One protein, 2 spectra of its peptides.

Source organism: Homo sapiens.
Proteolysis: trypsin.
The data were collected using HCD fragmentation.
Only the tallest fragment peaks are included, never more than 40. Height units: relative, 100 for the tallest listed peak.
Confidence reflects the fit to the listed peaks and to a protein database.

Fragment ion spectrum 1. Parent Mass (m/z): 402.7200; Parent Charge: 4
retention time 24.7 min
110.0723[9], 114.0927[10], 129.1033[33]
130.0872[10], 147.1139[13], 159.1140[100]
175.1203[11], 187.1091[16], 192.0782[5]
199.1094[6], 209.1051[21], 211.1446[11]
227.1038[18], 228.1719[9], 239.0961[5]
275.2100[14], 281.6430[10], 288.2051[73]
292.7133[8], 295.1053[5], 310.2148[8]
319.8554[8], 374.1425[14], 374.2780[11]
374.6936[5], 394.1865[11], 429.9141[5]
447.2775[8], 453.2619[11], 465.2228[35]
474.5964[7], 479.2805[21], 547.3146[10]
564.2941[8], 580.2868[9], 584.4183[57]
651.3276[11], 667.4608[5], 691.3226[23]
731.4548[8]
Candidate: SVAHGQAPEM[+15.9949]PLVKK
Confidence: highly likely, 90%
Assigned peaks: 110.07: immonium H | 129.10: y1-H2O | 130.09: y1-NH3 | 147.11: y1 | 159.11: a2 | 187.11: b2 | 199.11: PE-CO internal | 209.11: AH internal | 211.14: PL internal | 227.10: PE internal | 228.17: VK internal | 275.21: y2 | 281.64: b6-H2O 2+ | 292.71: y5 2+ | 310.21: PLV internal | 319.86: y8 3+ | 374.14: PEM[+15.9949] internal | 374.28: y3 | 374.69: b8 2+ | 394.19: AHGQ internal | 447.28: y8-CH4SO 2+ | 474.60: y13 3+ | 479.28: y8 2+ | 580.29: b6 | 584.42: y5 | 651.33: b7 | 731.45: y6

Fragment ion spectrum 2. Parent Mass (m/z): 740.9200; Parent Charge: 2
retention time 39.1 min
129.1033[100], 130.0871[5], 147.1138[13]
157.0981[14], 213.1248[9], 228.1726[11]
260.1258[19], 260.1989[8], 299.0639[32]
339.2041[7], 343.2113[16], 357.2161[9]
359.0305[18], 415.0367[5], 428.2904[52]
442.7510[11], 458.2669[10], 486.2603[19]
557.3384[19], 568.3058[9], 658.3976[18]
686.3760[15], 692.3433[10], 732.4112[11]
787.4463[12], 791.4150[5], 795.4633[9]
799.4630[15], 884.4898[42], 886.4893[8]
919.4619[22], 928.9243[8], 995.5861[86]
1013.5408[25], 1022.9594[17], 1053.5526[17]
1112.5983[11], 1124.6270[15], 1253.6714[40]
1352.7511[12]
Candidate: KVEQ[+0.9840]PVIEEPALK
Confidence: almost certain, 99%
Assigned peaks: 129.10: y1-H2O | 130.09: y1-NH3 | 147.11: y1 | 228.17: b2 | 260.20: y2 | 339.20: b3-H2O | 357.22: b3 | 428.29: y4 | 458.27: a4 | 486.26: b4 | 557.34: y5 | 568.31: PVIEE internal | 686.38: y6 | 732.41: precursor-NH3 2+ | 795.46: b7 | 799.46: y7 | 995.59: y9 | 1053.55: b9 | 1124.63: y10 | 1253.67: y11 | 1352.75: y12

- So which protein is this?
  Lysine-rich nucleolar protein 1 (KNOP1, Q1ED39).

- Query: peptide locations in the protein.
  SVAHGQAPEMPLVKK (52-66), KVEQPVIEEPALK (275-287).

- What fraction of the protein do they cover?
  6% (28 of 458 residues).